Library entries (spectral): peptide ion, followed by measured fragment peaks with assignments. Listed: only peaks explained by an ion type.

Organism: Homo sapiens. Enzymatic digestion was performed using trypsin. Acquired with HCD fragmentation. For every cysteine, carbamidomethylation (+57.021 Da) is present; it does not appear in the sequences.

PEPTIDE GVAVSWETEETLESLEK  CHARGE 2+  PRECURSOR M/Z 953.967
```text
228.134 <100> b3;
1580.729 <70> y13;
1178.578 <61> y10;
1307.620 <56> y11;
1493.697 <42> y12;
157.097 <30> b2;
476.271 <28> y4;
299.208 <24> a4;
948.487 <23> y8;
1077.529 <23> y9;
819.444 <19> y7;
129.102 <18> a2;
605.316 <18> y5;
327.202 <16> b4;
414.235 <13> b5;
258.144 <11> y2-18;
143.118 <11> internal VA-28;
718.392 <10> y6;
159.091 <9> immonium W;
274.119 <9> internal SW;
386.242 <8> a5;
582.301 <7> b6-18;
389.239 <6> y3;
276.154 <6> y2;
711.347 <5> b7-18;
171.112 <5> internal VA;
147.112 <5> y1;
187.107 <4> internal VS;
781.861 <4> y13-18(2+);
246.123 <4> internal SW-28;
1160.557 <4> y10-18;
600.313 <4> b6;
729.350 <4> b7;
572.321 <3> a6;
944.964 <2> precursor-18(2+);
403.161 <2> internal SWE;
316.128 <2> internal WE;
945.452 <2> precursor-17(2+);
867.410 <2> y15-17(2+);
504.211 <2> internal SWET;
738.352 <2> y12-18(2+)
```
ID confidence: near certain